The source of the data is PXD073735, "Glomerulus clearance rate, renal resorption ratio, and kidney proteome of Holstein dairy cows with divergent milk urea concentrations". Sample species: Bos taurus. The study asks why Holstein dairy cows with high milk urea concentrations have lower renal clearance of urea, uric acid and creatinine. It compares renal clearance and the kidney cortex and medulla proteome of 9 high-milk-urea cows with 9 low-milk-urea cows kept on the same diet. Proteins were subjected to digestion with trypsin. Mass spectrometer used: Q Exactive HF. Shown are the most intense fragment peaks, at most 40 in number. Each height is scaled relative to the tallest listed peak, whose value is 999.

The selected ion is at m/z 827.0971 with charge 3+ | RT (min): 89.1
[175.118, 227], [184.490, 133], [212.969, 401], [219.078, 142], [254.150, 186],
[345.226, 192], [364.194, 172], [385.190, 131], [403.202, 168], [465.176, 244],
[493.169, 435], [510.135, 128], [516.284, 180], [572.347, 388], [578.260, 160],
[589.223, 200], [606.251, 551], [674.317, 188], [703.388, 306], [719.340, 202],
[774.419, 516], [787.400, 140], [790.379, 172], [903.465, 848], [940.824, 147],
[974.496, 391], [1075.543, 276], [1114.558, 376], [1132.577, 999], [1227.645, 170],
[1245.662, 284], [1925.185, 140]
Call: IC[+47.9847]NNLLLAISMIGTAEAMNLGIR
Assignment confidence: 85%
Alternatives: another sequence or form (15%)
Mods: trioxidation on C2 | Precursor mass error: +2.0 ppm | Backbone bonds with an ion: 13 of 22 | Organism: Bos taurus | Residues whose order the peaks leave open: I1-N4, L7-A8, I9-M11, A15-E16, N19-L20, G21-I22
Marked peaks:
175.118 → y1+
345.226 → y3+
572.347 → y5+
703.388 → y6+
774.419 → y7+
974.496 → y9+
1075.543 → y10+
1132.577 → y11+
1245.662 → y12+
493.169 → b4+
606.251 → b5+
719.340 → b6+
903.465 → b8+
1114.558 → y11-H2O+
1227.645 → y12-H2O+
589.223 → b5-NH3+
465.176 → a4+
578.260 → a5+
219.078 → internal-SM
403.202 → internal-AISM